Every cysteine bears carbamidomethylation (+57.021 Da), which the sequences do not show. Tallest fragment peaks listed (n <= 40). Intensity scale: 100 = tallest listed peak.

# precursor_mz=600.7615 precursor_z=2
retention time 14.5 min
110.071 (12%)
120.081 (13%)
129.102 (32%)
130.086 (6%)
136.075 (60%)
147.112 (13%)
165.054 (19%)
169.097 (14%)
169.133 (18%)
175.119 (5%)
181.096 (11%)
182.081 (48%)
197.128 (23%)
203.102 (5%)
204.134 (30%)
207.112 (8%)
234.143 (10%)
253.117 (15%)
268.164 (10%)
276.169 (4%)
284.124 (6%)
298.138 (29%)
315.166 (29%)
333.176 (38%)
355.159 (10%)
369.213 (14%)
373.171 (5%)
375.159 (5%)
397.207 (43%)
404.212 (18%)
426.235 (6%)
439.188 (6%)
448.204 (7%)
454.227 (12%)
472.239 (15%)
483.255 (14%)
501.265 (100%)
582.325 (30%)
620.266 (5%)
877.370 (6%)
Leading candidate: FKNDDEQAAY (fairly high)
Modified residues: none; Elemental formula: C52H73N13O20; Cleavages seen: 6 of 9; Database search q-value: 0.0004; Residues the ladder does not order: F1-K2, N3-D5
What each peak is:
110.071 (12%) = unknown
120.081 (13%) = immonium F
129.102 (32%) = unknown
130.086 (6%) = unknown
136.075 (60%) = immonium Y
147.112 (13%) = unknown
165.054 (19%) = unknown
169.097 (14%) = unknown
169.133 (18%) = unknown
175.119 (5%) = unknown
181.096 (11%) = unknown
182.081 (48%) = y1
197.128 (23%) = unknown
203.102 (5%) = unknown
204.134 (30%) = unknown
207.112 (8%) = unknown
234.143 (10%) = unknown
253.117 (15%) = y2
268.164 (10%) = unknown
276.169 (4%) = b2
284.124 (6%) = unknown
298.138 (29%) = unknown
315.166 (29%) = unknown
333.176 (38%) = unknown
355.159 (10%) = unknown
369.213 (14%) = unknown
373.171 (5%) = unknown
375.159 (5%) = b6^2
397.207 (43%) = unknown
404.212 (18%) = unknown
426.235 (6%) = unknown
439.188 (6%) = b7^2
448.204 (7%) = unknown
454.227 (12%) = unknown
472.239 (15%) = unknown
483.255 (14%) = unknown
501.265 (100%) = unknown
582.325 (30%) = unknown
620.266 (5%) = b5
877.370 (6%) = b7

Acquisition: The digestion used trypsin. The instrument in this experiment was Q Exactive; ions were fragmented by HCD.